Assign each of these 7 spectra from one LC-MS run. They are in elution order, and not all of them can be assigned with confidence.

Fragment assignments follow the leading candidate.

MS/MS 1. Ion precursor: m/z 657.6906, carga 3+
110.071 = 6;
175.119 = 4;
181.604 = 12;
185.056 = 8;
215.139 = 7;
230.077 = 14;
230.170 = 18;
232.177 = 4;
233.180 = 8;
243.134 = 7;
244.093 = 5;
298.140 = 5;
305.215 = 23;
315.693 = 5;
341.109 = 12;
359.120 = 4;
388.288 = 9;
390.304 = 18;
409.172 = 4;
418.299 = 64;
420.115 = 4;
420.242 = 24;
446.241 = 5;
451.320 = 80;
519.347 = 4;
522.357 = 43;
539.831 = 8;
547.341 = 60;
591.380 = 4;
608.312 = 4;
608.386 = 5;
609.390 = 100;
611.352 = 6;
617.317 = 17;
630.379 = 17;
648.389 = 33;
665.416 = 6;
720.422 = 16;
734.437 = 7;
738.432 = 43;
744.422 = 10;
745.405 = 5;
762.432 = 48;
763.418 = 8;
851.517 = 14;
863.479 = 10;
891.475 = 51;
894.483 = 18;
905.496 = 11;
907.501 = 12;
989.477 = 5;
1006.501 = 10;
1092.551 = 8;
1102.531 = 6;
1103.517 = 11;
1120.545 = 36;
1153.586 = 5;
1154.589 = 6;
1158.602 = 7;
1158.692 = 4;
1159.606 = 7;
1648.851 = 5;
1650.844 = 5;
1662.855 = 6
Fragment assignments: 451.320 (y1+ +K[+304.2071]); 522.357 (y2+ +A); 609.390 (y3+ +S); 738.432 (y4+ +E); 851.517 (y5+ +L); 418.299 (b1+ +[+304.2071]-I); 547.341 (b2+ +E); 648.389 (b3+ +T); 762.432 (b4+ +N); 891.475 (b5+ +E); 1006.501 (b6+ +N[+0.9840]); 1120.545 (b7+ +N); 591.380 (y3-H2O+); 720.422 (y4-H2O+); 630.379 (b3-H2O+); 744.422 (b4-H2O+); 745.405 (b4-NH3+); 989.477 (b6-NH3+); 1102.531 (b7-H2O+); 1103.517 (b7-NH3+); 390.304 (a1+); 519.347 (a2+); 734.437 (a4+); 863.479 (a5+); 1092.551 (a7+); 215.139 (int LE-CO); 230.077 (int N[+0.9840]N); 243.134 (int LE); 244.093 (int NE); 341.109 (int NEN[+0.9840]-H2O); 359.120 (int NEN[+0.9840]); 305.215 (cleaved tag)
Potential peptides:
1. [+304.2071]-IETNEN[+0.9840]NLESAK[+304.2071] | 90%
2. [+304.2071]-IETNENN[+0.9840]LESAK[+304.2071] | 10%
Too few site-determining ions to place the modification firmly.
Formula: C71[13C]14H141N17[15N]4O31 | Cleavages seen: 11 of 11 | Protein match: Cytoskeleton-associated protein 4 (Ckap4, Q8BMK4) | Protein's organism: Mus musculus | Precursor neutral mass: 1970.050 Da

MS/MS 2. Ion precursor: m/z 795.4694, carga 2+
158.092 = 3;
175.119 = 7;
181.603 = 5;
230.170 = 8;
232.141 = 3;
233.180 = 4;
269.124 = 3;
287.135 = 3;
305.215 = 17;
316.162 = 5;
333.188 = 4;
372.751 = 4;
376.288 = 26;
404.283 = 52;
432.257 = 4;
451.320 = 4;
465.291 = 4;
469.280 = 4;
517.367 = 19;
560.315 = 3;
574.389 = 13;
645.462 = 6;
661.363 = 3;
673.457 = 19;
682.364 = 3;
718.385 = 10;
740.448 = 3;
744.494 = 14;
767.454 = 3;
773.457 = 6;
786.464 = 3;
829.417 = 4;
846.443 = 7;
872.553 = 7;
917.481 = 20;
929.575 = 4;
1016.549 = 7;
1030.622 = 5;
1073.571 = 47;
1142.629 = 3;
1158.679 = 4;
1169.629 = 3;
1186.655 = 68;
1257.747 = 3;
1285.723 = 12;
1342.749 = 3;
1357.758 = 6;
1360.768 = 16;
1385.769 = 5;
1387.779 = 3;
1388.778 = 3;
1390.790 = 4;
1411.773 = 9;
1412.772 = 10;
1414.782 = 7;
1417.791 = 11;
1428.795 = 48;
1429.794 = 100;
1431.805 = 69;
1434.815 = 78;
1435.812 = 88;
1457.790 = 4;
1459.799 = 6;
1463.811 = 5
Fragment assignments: 175.119 (y1+ +R); 232.141 (y2+ +G); 333.188 (y3+ +T); 432.257 (y4+ +V); 560.315 (y5+ +Q); 661.363 (y6+ +T); 718.385 (y7+ +G); 846.443 (y8+ +Q); 917.481 (y9+ +A); 1016.549 (y10+ +V); 1073.571 (y11+ +G); 1186.655 (y12+ +I); 404.283 (b1+ +[+304.2071]-V); 517.367 (b2+ +I); 574.389 (b3+ +G); 673.457 (b4+ +V); 744.494 (b5+ +A); 872.553 (b6+ +Q); 929.575 (b7+ +G); 1030.622 (b8+ +T); 1158.679 (b9+ +Q); 1257.747 (b10+ +V); 158.092 (y1-NH3+); 316.162 (y3-NH3+); 829.417 (y8-NH3+); 1169.629 (y12-NH3+); 376.288 (a1+); 645.462 (a4+); 786.464 (prec-H2O++); 269.124 (int QGT-H2O); 287.135 (int QGT); 305.215 (cleaved tag)
Potential peptides:
1. [+304.2071]-VIGVAQGTQVTGR | 99%
Formula: C62[13C]7H121N19[15N]2O21 | Cleavages seen: 12 of 12 | Protein match: Proliferation-associated protein 2G4 (Pa2g4, P50580) | Protein's organism: Mus musculus | Precursor neutral mass: 1588.924 Da

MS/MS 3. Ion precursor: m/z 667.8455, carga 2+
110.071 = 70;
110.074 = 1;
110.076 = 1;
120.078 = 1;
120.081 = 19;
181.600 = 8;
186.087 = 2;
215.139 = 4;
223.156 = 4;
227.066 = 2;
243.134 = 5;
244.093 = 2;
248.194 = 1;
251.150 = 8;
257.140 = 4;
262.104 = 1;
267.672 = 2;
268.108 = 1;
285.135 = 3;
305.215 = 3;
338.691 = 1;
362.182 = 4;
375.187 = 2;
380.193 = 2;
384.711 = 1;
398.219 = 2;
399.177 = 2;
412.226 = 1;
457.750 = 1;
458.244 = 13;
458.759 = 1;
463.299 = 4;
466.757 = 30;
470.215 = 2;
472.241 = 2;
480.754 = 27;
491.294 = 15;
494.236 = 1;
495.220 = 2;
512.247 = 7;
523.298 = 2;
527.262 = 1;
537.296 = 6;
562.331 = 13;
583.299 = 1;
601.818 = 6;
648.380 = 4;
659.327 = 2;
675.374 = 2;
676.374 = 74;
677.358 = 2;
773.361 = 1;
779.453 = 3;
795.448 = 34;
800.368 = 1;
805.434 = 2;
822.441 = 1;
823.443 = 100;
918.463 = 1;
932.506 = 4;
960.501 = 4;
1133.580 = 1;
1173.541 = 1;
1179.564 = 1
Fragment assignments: 262.104 (y2+ +EN); 375.187 (y3+ +L); 512.247 (y4+ +H); 773.361 (y6+ +NF); 491.294 (b1+ +[+304.2071]-W); 562.331 (b2+ +A); 676.374 (b3+ +N); 823.443 (b4+ +F); 960.501 (b5+ +H); 480.754 (b5++); 537.296 (b6++ +L); 601.818 (b7++ +E); 244.093 (y2-H2O+); 494.236 (y4-H2O+); 495.220 (y4-NH3+); 805.434 (b4-H2O+); 472.241 (b5-NH3++); 463.299 (a1+); 648.380 (a3+); 795.448 (a4+); 932.506 (a5+); 186.087 (int AN); 215.139 (int LE-CO); 223.156 (int HL-CO); 243.134 (int LE); 251.150 (int HL); 257.140 (int FH-CO); 285.135 (int FH); 362.182 (int HLE-H2O); 380.193 (int HLE); 398.219 (int FHL); 399.177 (int NFH); 470.215 (int ANFH); 527.262 (int FHLE); 110.071 (imm(H)); 120.081 (imm(F)); 305.215 (cleaved tag)
Potential peptides:
1. [+304.2071]-WANFHLEN | 99%
Formula: C56[13C]7H88N14[15N]2O16 | Cleavages seen: 7 of 7 | Protein match: Plastin-3 (Pls3, Q99K51) | Protein's organism: Mus musculus | Precursor neutral mass: 1333.676 Da

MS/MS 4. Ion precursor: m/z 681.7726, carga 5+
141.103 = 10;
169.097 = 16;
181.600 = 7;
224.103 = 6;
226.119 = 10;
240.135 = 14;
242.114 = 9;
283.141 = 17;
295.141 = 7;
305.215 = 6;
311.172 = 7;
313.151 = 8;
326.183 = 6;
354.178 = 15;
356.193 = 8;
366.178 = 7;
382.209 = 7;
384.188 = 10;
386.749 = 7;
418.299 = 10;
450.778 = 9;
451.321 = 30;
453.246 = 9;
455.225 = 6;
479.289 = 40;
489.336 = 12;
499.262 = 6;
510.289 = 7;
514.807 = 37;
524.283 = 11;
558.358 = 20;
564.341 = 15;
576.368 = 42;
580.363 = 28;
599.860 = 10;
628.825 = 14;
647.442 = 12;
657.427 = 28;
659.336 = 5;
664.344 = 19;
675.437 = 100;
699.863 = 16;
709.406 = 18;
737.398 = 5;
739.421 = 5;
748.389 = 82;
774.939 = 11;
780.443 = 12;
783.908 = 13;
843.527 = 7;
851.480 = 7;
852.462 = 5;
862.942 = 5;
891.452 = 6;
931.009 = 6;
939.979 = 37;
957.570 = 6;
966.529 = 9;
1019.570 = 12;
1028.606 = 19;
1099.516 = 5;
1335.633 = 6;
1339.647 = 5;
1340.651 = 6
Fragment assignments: none made
Potential peptides: no confident match
Precursor neutral mass: 3403.827 Da

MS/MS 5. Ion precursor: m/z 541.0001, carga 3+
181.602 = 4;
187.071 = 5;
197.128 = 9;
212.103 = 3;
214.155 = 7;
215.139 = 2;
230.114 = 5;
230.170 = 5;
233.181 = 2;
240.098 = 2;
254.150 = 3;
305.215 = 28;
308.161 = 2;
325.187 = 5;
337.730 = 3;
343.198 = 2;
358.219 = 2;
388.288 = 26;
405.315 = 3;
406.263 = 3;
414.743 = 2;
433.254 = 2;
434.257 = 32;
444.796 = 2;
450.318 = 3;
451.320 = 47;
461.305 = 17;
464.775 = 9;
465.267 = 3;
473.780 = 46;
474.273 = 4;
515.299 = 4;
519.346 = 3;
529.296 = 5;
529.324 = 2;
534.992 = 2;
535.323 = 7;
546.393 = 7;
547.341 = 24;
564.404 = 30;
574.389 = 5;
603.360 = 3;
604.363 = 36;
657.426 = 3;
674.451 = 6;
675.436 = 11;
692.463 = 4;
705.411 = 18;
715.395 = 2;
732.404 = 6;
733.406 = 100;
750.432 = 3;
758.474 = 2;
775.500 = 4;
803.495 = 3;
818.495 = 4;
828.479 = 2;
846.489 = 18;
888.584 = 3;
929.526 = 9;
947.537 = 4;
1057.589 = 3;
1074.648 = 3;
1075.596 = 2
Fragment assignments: none made
Potential peptides: unknown
Precursor neutral mass: 1619.978 Da

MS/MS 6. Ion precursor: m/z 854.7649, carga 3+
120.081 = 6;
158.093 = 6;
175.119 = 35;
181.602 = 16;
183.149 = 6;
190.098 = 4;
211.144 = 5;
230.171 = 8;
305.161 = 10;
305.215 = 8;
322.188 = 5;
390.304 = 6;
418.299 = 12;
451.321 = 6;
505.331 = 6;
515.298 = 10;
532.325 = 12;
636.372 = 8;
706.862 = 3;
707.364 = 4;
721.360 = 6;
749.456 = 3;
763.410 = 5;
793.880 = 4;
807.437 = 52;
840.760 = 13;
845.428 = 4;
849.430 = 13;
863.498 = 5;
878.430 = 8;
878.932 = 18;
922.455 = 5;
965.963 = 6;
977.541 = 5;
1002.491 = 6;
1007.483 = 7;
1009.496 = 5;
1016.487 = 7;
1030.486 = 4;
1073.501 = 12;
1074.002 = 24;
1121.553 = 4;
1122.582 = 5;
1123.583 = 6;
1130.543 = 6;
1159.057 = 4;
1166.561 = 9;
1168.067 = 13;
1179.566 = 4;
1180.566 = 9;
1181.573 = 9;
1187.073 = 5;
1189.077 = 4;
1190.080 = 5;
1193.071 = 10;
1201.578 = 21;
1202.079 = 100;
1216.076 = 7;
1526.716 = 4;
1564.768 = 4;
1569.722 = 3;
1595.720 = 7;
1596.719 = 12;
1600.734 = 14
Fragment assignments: 175.119 (y1+ +R); 322.188 (y2+ +F); 532.325 (y4+ +PI); 807.437 (y7+ +SST); 1009.496 (y9+ +SD); 1122.582 (y10+ +I); 418.299 (b1+ +[+304.2071]-I); 505.331 (b2+ +S); 636.372 (b3+ +M); 749.456 (b4+ +I); 863.498 (b5+ +N); 977.541 (b6+ +N); 158.093 (y1-NH3+); 305.161 (y2-NH3+); 515.298 (y4-NH3+); 390.304 (a1+); 120.081 (imm(F)); 305.215 (cleaved tag); 1123.583 (y10+ iso1)
Potential peptides:
1. [+304.2071]-ISMINNPSQEISDSSTPIFR, carrying a sodium ion in place of a proton (+21.982 Da) at an undetermined site | 90%
Protein match: UDP-glucose:glycoprotein glucosyltransferase 1 (Uggt1, Q6P5E4) | Protein's organism: Mus musculus | Precursor neutral mass: 2561.273 Da

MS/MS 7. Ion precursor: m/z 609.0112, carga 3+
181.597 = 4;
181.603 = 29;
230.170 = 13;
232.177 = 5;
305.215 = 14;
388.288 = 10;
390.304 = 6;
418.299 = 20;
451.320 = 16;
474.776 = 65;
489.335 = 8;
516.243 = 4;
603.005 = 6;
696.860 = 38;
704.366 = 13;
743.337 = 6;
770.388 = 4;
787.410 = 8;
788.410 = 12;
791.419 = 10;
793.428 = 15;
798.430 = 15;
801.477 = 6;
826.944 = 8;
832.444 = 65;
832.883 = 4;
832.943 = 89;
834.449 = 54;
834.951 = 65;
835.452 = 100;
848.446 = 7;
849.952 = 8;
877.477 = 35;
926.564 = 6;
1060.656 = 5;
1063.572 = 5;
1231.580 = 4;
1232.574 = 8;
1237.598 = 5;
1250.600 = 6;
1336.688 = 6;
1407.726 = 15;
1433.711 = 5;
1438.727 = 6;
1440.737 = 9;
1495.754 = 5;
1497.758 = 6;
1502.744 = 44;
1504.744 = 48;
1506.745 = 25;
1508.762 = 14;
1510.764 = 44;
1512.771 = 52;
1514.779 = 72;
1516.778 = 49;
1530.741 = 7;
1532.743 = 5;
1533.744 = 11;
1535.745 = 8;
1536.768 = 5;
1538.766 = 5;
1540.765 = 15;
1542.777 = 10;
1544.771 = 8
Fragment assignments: none made
Potential peptides: unidentified
Precursor neutral mass: 1824.012 Da

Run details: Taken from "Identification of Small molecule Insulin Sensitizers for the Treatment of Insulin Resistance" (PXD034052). Organism of origin: Mus musculus. Sample details: multiplex: pooled TMTpro-16plex channels of mixed experimental conditions. The protease used was trypsin. Instrument: Orbitrap Eclipse, HCD.